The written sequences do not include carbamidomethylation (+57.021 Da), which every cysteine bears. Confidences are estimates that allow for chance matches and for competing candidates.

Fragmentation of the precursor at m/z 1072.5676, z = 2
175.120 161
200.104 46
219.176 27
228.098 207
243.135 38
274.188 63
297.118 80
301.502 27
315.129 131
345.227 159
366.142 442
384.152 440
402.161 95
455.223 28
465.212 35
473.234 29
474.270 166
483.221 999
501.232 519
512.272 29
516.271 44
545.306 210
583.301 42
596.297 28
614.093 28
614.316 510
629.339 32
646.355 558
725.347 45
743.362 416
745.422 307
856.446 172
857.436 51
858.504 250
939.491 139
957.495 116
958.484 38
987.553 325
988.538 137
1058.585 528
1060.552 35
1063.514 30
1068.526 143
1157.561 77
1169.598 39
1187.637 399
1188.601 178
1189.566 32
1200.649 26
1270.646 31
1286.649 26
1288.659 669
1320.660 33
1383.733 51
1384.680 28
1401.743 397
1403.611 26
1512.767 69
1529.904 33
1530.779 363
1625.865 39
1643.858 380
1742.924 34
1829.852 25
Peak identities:
y1	175.120
y2	274.188
y3	345.227
y4	474.270
y5	545.306
y6	646.355
y7	745.422
y8	858.504
y9	987.553
y10	1058.585
y11	1187.637
y12	1288.659
y13	1401.743
y14	1530.779
y15	1643.858
y16	1742.924
b3	228.098
b4	315.129
b5	402.161
b6	501.232
b7	614.316
b8	743.362
b9	856.446
b10	957.495
b12	1157.561
y11-H2O	1169.598
y12-H2O	1270.646
y13-H2O	1383.733
y14-H2O	1512.767
y15-H2O	1625.865
b4-H2O	297.118
b5-H2O	384.152
b6-H2O	483.221
b7-H2O	596.297
b8-H2O	725.347
b10-H2O	939.491
b11-H2O	1068.526
a3	200.104
a6	473.234
int. LE	243.135
Possible sequences:
- [Formyl]-GAASSVLELTEAELVTAEAVR (80%)

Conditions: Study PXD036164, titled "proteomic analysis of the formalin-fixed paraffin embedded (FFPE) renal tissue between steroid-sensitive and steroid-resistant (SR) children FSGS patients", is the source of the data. Sample from Homo sapiens. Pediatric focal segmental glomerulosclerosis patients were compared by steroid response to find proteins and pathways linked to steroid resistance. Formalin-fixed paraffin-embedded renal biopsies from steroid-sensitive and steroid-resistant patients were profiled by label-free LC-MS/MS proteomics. Conditions of this sample: material: kidney biopsy, formalin-fixed paraffin-embedded; clinical group: focal segmental glomerulosclerosis (children). Proteins were proteolysed with trypsin. Measured on Q Exactive HF (HCD).